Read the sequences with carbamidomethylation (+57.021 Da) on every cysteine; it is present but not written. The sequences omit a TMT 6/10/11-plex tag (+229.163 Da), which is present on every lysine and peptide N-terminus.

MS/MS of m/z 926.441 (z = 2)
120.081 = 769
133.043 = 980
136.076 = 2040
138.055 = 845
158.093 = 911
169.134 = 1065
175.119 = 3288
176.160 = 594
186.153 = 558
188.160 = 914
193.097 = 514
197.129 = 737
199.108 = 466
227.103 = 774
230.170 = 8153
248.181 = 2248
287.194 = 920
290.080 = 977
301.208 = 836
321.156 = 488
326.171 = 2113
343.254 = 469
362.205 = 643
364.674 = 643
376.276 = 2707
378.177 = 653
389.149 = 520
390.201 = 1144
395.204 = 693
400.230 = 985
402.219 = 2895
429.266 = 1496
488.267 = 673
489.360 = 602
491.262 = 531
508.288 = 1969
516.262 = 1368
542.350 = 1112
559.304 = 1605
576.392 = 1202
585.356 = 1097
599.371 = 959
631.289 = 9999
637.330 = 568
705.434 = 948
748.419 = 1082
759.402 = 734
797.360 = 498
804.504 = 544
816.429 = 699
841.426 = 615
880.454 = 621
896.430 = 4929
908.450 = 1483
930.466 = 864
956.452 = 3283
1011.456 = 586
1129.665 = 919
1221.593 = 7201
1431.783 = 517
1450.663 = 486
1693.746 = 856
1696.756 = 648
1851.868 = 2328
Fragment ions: 133.043 C(cam) immonium; 136.076 Y immonium; 158.093 y1-NH3; 175.119 y1; 230.170 whole tag; 287.194 b1; 290.080 int CE; 321.156 y2-NH3; 326.171 int DPI; 378.177 y3-NH3; 389.149 int VCE; 395.204 y3; 402.219 b2; 488.267 a3; 491.262 y4-NH3; 508.288 y4; 516.262 b3; 631.289 b4; 637.330 y5; 797.360 y6; 841.426 b6; 896.430 y7; 956.452 b7; 1011.456 y8; 1221.593 y10; 1450.663 y12; 1851.868 precursor
Suggested sequence: GDNDPIDVCEIGYR
Certainty: near certain
Next best: n/a
Mods: only the fixed ones
Calculated mass: 1850.8672 Da
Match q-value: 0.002
Order not fixed by the main ion series: P5-I6, G12-Y13

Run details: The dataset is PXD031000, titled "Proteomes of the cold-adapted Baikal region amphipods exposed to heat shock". Sample details: organism: Eulimnogammarus cyaneus; material: whole body; mixed conditions: heat shock (24.6 °C, 24 h), control 6 °C before and after exposition, pooled reference. The peptides result from digestion with trypsin. Analysis was carried out on Q Exactive. Fragments with a clear isotope pattern were recalculated as singly charged ions.